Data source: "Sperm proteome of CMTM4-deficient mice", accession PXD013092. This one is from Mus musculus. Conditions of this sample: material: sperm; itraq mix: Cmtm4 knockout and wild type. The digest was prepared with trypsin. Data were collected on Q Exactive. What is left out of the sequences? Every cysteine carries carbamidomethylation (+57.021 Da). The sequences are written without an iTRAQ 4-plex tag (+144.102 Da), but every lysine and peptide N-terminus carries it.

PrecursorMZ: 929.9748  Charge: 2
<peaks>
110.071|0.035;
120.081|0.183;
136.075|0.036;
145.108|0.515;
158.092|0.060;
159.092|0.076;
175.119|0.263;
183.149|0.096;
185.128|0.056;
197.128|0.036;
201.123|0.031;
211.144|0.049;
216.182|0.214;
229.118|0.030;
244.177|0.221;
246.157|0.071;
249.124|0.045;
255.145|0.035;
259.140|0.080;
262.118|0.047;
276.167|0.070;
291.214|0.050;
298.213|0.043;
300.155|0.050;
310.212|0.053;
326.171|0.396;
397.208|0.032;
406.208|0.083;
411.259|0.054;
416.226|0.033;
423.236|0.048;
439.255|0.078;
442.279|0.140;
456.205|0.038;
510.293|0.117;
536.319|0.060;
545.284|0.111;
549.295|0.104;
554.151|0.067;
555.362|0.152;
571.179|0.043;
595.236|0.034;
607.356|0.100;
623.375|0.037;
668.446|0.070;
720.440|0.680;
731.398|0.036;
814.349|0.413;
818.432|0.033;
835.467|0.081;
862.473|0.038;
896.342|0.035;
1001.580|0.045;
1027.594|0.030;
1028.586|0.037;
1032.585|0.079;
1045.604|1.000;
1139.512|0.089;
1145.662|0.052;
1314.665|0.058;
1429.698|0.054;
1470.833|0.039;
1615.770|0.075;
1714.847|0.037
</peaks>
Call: VWDN(-17.03)GDPLDIALFTR (fair)
Measured neutral mass: 1857.935 Da
Assigned peaks:
<peaks>
110.071|0.035 [unknown];
120.081|0.183 [Imm-F];
136.075|0.036 [unknown];
145.108|0.515 [whole tag];
158.092|0.060 [y1-NH3];
159.092|0.076 [Imm-W];
175.119|0.263 [y1];
183.149|0.096 [int. PL-CO];
185.128|0.056 [int. IA];
197.128|0.036 [unknown];
201.123|0.031 [int. LD-CO];
211.144|0.049 [int. PL];
216.182|0.214 [a1];
229.118|0.030 [int. LD];
244.177|0.221 [b1];
246.157|0.071 [unknown];
249.124|0.045 [int. FT];
255.145|0.035 [unknown];
259.140|0.080 [y2-NH3];
262.118|0.047 [unknown];
276.167|0.070 [y2];
291.214|0.050 [unknown];
298.213|0.043 [int. IAL];
300.155|0.050 [int. DIA];
310.212|0.053 [unknown];
326.171|0.396 [int. DPL];
397.208|0.032 [unknown];
406.208|0.083 [y3-NH3];
411.259|0.054 [unknown];
416.226|0.033 [unknown];
423.236|0.048 [y3];
439.255|0.078 [int. PLDI];
442.279|0.140 [unknown];
456.205|0.038 [unknown];
510.293|0.117 [int. PLDIA];
536.319|0.060 [y4];
545.284|0.111 [b3];
549.295|0.104 [unknown];
554.151|0.067 [unknown];
555.362|0.152 [unknown];
571.179|0.043 [unknown];
595.236|0.034 [unknown];
607.356|0.100 [y5];
623.375|0.037 [int. PLDIAL];
668.446|0.070 [unknown];
720.440|0.680 [y6];
731.398|0.036 [unknown];
814.349|0.413 [b6];
818.432|0.033 [unknown];
835.467|0.081 [y7];
862.473|0.038 [unknown];
896.342|0.035 [unknown];
1001.580|0.045 [unknown];
1027.594|0.030 [y9-H2O];
1028.586|0.037 [y9-NH3];
1032.585|0.079 [unknown];
1045.604|1.000 [y9];
1139.512|0.089 [b9];
1145.662|0.052 [unknown];
1314.665|0.058 [y12];
1429.698|0.054 [y13];
1470.833|0.039 [unknown];
1615.770|0.075 [y14];
1714.847|0.037 [unknown]
</peaks>